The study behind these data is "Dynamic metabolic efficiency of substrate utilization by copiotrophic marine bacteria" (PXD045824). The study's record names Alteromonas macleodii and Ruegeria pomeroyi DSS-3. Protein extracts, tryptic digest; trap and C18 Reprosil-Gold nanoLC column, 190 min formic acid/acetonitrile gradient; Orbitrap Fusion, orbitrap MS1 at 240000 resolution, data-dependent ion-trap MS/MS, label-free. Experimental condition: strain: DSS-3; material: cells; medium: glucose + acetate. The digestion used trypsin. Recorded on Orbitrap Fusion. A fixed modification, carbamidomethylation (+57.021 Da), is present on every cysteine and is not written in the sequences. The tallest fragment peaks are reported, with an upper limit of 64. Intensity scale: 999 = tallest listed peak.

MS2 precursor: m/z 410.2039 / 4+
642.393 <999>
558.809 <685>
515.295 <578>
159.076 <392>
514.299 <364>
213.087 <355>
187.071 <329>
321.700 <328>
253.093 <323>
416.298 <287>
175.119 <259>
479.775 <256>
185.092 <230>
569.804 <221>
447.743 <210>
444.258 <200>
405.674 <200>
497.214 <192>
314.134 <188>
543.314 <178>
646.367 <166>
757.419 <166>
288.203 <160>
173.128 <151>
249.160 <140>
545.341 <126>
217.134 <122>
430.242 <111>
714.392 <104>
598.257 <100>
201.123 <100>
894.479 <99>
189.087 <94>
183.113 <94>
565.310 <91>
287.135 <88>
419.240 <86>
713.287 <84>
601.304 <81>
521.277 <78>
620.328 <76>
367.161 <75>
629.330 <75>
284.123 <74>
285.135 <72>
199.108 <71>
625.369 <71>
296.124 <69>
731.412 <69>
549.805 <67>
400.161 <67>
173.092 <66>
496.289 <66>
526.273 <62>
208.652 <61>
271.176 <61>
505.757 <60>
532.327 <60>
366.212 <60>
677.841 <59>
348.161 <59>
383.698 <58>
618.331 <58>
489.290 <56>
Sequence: ADPDTPFHDPELRK (99%)
Modifications: none | Elemental formula: C72H108N20O24 | Theoretical neutral mass: 1636.7845 Da | Intensity explained: 39% | Organism: Ruegeria pomeroyi | Order not fixed by the main ion series: A1-D2, L12-K14
Peak identities:
* 159.08 = a2
* 187.07 = b2
* 208.65 = y3++
* 284.12 = b3
* 296.12 = internal PDT-H2O
* 314.13 = internal PDT
* 321.70 = y5++
* 400.16 = internal FHD
* 416.30 = y3
* 447.74 = y7++
* 496.29 = internal PELR
* 497.21 = internal PFHD
* 521.28 = y8++
* 545.34 = y4
* 569.80 = y9++
* 620.33 = y10++
* 625.37 = y5-NH3
* 642.39 = y5
* 677.84 = y11++
* 757.42 = y6
* 894.48 = y7
Likely also present: TANIFPR, charge 2, m/z 409.73; its peaks: b2 173.09, y1 175.12, b3 287.14, y3 419.24, y4 532.33, y5 646.37